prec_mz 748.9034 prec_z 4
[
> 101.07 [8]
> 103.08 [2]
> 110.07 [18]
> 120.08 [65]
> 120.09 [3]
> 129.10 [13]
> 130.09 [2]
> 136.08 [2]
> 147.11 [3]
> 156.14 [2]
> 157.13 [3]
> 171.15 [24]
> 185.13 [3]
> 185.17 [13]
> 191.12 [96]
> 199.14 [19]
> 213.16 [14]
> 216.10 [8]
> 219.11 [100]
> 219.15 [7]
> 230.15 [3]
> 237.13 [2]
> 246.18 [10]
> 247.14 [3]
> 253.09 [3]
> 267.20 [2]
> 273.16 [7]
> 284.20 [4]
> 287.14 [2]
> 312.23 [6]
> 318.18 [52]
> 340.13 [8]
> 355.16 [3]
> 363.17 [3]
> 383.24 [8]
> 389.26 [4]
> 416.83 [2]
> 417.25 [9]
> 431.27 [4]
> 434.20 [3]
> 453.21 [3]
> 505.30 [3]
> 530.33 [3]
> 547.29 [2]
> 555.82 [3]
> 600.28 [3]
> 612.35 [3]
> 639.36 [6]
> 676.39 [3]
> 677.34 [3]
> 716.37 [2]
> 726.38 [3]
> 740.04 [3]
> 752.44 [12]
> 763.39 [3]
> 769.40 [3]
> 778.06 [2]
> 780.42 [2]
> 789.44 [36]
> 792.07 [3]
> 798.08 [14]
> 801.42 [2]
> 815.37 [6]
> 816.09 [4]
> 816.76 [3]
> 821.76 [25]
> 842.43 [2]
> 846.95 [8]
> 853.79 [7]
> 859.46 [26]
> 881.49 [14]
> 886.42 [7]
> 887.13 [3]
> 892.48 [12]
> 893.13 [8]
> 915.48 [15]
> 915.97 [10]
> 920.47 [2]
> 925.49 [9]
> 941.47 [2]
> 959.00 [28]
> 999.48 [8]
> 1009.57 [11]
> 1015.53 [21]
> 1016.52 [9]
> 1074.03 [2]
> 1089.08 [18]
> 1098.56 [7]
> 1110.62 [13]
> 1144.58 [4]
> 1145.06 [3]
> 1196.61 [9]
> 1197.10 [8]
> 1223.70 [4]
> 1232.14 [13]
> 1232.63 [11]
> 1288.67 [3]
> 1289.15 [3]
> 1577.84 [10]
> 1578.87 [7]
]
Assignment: AFVVLASQFLSHDPEQLTKELQQHVK [high]
Molecular formula: C136H214N36O40
Theoretical neutral mass: 2991.5818 Da
Error: +0.9 ppm
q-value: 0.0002
Protein match: Acyl-coenzyme A synthetase ACSM2A, mitochondrial (ACSM2A, Q08AH3)
Residues: 507-532
Protein's organism: Homo sapiens
What each peak is:
ion	m/z
y1	147.11
y2	246.18
y3	383.24
y5	639.36
y6	752.44
y7	881.49
y8	1009.57
y8 2+	505.30
y9	1110.62
y9 2+	555.82
y10	1223.70
y10 2+	612.35
y11 2+	676.39
y13	1577.84
y13 2+	789.44
y14 2+	846.95
y15 2+	915.48
y16 2+	959.00
y17 2+	1015.53
y18 2+	1089.08
y18 3+	726.38
y20 2+	1196.61
y20 3+	798.08
y21 2+	1232.14
y21 3+	821.76
y22 2+	1288.67
y22 3+	859.46
y23 3+	892.48
y24 3+	925.49
b2	219.11
b3	318.18
b4	417.25
b5	530.33
y1-H2O	129.10
y1-NH3	130.09
y13-H2O 2+	780.42
y19-NH3 2+	1144.58
b22-H2O 2+	1232.63
a2	191.12
a4	389.26
LA-CO internal	157.13
VV-CO internal	171.15
LA internal	185.13
VL-CO internal	185.17
VV internal	199.14
VL internal	213.16
SQ internal	216.10
FV-CO internal	219.15
TK internal	230.15
HV internal	237.13
FV internal	247.14
HD internal	253.09
VLA internal	284.20
ASQ internal	287.14
VVL internal	312.23
SHD internal	340.13
PEQ internal	355.16
SQF internal	363.17
ASQF internal	434.20
LSHD internal	453.21
immonium Q	101.07
immonium H	110.07
immonium F	120.08

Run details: Organism(s): Homo sapiens. Sample details: run type: fraction series; material: kidney cortex biopsy, pooled; fraction: gel slice 12. The peptides result from digestion with trypsin. Mass spectrometer used: Q Exactive HF.